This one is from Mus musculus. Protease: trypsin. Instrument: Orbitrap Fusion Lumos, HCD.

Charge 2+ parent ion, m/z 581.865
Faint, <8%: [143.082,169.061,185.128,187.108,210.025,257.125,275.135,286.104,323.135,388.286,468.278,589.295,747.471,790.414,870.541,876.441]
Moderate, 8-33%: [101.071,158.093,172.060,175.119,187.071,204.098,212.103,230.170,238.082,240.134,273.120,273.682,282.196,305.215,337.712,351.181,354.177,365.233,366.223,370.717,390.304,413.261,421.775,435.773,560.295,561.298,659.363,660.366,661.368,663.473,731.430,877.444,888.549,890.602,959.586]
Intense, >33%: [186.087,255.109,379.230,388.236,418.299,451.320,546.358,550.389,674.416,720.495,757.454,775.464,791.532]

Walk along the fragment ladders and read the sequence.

Neutral precursor mass: 1161.715 Da, from m/z 581.865 at charge 2+.

Starting from water plus a proton (19.018), the y series reads from the C-terminus:
y1 451.320: +432.302 = K(+304.21)
y2 550.389: +99.069 = V
y3 663.473: +113.084 = L/I
y4 720.495: +57.022 = G
y5 791.532: +71.037 = A
y6 890.602: +99.070 = V
MH+ minus the last y ion: 272.12 = a gap, left open

b ions, from the N-terminus, starting at a proton (1.007):
b2 186.087: +185.080 = tentatively A + N, or G + Q, order unknown
b3 273.120: +87.033 = S

Putting the steps together: [185.080 Da]SVAGLVK[TMTpro]. This is not a full sequence. Mass does not tell L from I, so L stands for either.

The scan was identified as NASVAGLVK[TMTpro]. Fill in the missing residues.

NA accounts for the 185.080 gap (calc. 185.080).
Whole peptide: calculated 1161.704 Da, measured 1161.715.

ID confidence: high, 90%
What each peak is:
mz,ion
158.093,a2
169.061,b2-NH3
186.087,b2
255.109,b3-H2O
273.120,b3
305.215,whole tag
354.177,b4-H2O
451.320,y1
550.389,y2
663.473,y3
720.495,y4
791.532,y5
890.602,y6